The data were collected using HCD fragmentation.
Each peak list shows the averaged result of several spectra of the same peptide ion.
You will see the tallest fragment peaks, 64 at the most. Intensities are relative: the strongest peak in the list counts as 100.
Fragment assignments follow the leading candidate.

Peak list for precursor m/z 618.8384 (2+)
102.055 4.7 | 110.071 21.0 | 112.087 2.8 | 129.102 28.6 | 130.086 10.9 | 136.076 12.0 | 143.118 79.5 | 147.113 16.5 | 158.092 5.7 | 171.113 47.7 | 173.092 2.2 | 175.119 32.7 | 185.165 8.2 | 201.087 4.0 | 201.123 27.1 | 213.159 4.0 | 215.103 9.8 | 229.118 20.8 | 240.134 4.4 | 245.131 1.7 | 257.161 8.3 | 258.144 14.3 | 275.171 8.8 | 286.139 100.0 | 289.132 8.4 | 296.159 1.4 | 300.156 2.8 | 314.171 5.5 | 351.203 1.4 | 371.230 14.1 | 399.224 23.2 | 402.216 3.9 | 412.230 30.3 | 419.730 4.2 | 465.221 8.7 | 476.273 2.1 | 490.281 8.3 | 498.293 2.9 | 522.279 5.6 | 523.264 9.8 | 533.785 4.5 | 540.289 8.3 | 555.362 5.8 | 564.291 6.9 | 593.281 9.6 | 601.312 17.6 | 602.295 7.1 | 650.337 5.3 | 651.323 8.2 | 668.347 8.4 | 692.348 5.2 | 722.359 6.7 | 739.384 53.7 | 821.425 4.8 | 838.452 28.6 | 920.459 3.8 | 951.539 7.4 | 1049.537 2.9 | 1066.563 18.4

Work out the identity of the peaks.
147.113 y1, 275.171 y2, 412.230 y3, 540.289 y4, 668.347 y5, 739.384 y6, 838.452 y7, 419.730 y7++, 951.539 y8, 476.273 y8++, 1066.563 y9, 533.785 y9++, 171.113 b2, 286.139 b3, 399.224 b4, 498.293 b5, 129.102 y1-H2O, 130.086 y1-NH3, 257.161 y2-H2O, 522.279 y4-H2O, 523.264 y4-NH3, 651.323 y5-NH3, 722.359 y6-NH3, 821.425 y7-NH3, 1049.537 y9-NH3, 143.118 a2, 258.144 a3, 371.230 a4, 185.165 int LV-CO, 201.123 int DL-CO, 213.159 int LV, 215.103 int VD, 229.118 int DL, 465.221 int AQQH, 110.071 immonium H

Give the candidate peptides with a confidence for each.
* AVDLVAQQHQK 0.99

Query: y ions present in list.
y1, y2, y3, y4, y5, y6, y7, y8 and y9.

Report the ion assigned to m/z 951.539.
m/z 951.539 corresponds to y8, i.e. the last 8 residues (LVAQQHQK), charge 1+.

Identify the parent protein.
HTH-type transcriptional regulator GalS (galS, P25748), residues 80 to 90.

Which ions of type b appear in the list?
b2, b3, b4 and b5.